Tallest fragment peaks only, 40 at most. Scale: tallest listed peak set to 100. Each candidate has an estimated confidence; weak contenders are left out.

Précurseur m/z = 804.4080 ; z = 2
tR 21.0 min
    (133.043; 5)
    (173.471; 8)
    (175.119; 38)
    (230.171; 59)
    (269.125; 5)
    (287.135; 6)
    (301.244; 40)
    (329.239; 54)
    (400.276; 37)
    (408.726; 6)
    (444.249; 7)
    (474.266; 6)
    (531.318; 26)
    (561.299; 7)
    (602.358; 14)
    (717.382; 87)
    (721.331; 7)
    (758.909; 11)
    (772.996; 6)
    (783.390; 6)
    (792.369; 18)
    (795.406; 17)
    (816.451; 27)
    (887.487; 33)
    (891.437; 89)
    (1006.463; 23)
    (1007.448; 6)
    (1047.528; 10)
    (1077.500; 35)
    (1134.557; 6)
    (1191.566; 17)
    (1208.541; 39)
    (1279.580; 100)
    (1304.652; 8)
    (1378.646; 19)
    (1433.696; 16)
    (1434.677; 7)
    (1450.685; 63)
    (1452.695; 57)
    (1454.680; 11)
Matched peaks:
175.119  y1 +R
474.266  y4 +GLE
561.299  y5 +S
721.331  y6 +C[+57.0215]
792.369  y7 +A
891.437  y8 +V
1006.463  y9 +D
1077.500  y10 +A
1208.541  y11 +M
1279.580  y12 +A
329.239  b1 +[+229.1629]-V
400.276  b2 +A
531.318  b3 +M
602.358  b4 +A
717.382  b5 +D
816.451  b6 +V
887.487  b7 +A
1134.557  b9 +C[+57.0215]S
1191.566  b10 +G
1304.652  b11 +L
1433.696  b12 +E
287.135  y2-NH3
301.244  a1
795.406  p-H2O^2
133.043  Imm-C(cam)
230.171  tag ion
Top hit: [+229.1629]-VAMADVAC[+57.0215]SGLER
Confidence: confident
Matched intensity: 79% | Bond coverage: 12 of 12 | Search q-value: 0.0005 | Protein: SRCR domain-containing protein (CHLRE_10g423850v5, A0A2K3D9D1) | Position in protein: 205-217 | Neutral mass: 1606.801 Da

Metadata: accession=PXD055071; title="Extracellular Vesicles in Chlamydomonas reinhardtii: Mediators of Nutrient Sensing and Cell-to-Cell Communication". Material from Chlamydomonas reinhardtii was analysed. Experimental condition: material: extracellular vesicles from culture medium. The proteins underwent trypsin digestion. The peptide ions were fragmented by HCD; the mass spectrometer was Orbitrap Fusion.